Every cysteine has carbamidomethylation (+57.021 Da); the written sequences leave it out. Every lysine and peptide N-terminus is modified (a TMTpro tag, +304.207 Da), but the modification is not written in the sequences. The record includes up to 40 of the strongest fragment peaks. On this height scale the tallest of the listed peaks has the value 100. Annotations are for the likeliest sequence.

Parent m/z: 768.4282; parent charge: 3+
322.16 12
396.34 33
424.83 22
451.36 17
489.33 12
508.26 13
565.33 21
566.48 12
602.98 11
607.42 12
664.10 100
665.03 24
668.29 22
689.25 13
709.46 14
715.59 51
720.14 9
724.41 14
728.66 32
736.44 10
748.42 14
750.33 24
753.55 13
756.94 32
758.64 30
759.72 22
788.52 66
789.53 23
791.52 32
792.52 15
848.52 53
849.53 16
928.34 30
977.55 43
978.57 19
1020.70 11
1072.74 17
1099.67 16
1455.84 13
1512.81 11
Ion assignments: 664.10 -> b9^2, 848.52 -> y6 or b5, 977.55 -> y7, 396.34 -> y5^2, 756.94 -> b11^2, 791.52 -> y5, 728.66 -> y11^2 or b10^2, 424.83 -> y6^2 or b5^2, 978.57 -> y7 M+1, 451.36 -> y1, 792.52 -> y5 M+1, 1455.84 -> y11 or b10, 489.33 -> y7^2, 1512.81 -> b11
Peptide: TISLENCGFEGGGLLK
Match confidence: 90%
Monoisotopic mass: 2302.2488 Da
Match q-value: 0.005
Source protein: Protein PRR14L (PRR14L, Q5THK1)
Residues: 356-371
Protein's organism: Homo sapiens

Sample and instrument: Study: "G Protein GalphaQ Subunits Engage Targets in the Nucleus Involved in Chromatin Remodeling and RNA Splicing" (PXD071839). Derived from Homo sapiens. The sample: strain: HEK293A; material: cells; extract: streptavidin pulldown of biotinylated proteins; multiplexed conditions: Galphaq(Q209L)-TurboID, Galphaq(wild type)-TurboID, TurboID-CaaX control. Protease used: trypsin. Fragment spectra were generated by CID and measured on Orbitrap Fusion. Low-resolution MS/MS; allow 0.5 m/z on fragment masses.